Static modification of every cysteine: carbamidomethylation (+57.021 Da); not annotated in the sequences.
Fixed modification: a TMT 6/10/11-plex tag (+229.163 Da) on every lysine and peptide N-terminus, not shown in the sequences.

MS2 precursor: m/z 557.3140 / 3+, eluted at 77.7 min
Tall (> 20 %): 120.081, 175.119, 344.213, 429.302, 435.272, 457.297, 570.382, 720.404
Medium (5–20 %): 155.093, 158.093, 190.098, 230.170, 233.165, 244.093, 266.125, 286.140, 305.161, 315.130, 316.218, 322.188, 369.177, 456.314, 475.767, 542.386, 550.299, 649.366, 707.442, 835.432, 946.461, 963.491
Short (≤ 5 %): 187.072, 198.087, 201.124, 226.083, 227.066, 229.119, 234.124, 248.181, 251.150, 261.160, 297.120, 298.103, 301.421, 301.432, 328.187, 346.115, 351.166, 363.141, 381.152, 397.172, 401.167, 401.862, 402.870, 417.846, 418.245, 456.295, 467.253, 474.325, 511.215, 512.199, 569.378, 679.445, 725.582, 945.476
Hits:
1. NLLHQDAVDLFR 99%
Modifications: only the fixed ones; Calculated mass: 1668.9150 Da; Explained intensity: 86%; Bonds covered: 11 of 11; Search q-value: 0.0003; Precursor neutral mass: 1668.920 Da; Residues the ladder does not order: none
What each peak is: 175.119 [y1]; 322.188 [y2]; 435.272 [y3]; 550.299 [y4]; 649.366 [y5]; 720.404 [y6]; 835.432 [y7]; 963.491 [y8]; 344.213 [b1]; 457.297 [b2]; 570.382 [b3]; 707.442 [b4]; 475.767 [b6^2+]; 158.093 [y1-NH3]; 305.161 [y2-NH3]; 945.476 [y8-H2O]; 946.461 [y8-NH3]; 467.253 [b6-NH3^2+]; 316.218 [a1]; 429.302 [a2]; 542.386 [a3]; 679.445 [a4]; 187.072 [internal DA]; 201.124 [internal DL-CO]; 229.119 [internal DL]; 233.165 [internal LF-CO]; 244.093 [internal QD]; 251.150 [internal LH]; 261.160 [internal LF]; 266.125 [internal HQ]; 286.140 [internal DAV]; 315.130 [internal QDA]; 328.187 [internal VDL]; 381.152 [internal HQD]; 401.167 [internal DAVD]; 120.081 [immonium F]; 230.170 [cleaved tag]

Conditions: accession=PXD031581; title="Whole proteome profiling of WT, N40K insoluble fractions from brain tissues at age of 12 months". Species sampled: Mus musculus. The sample: run type: fraction series; material: hippocampus; time: 12 months of age; extract: RIPA-insoluble fraction (8 M urea, 2% SDS); tmt mix: wild type and N40K transgenic; fraction: 15. Proteolysis: trypsin. Peptides were fragmented with HCD and the spectra were recorded on Q Exactive HF.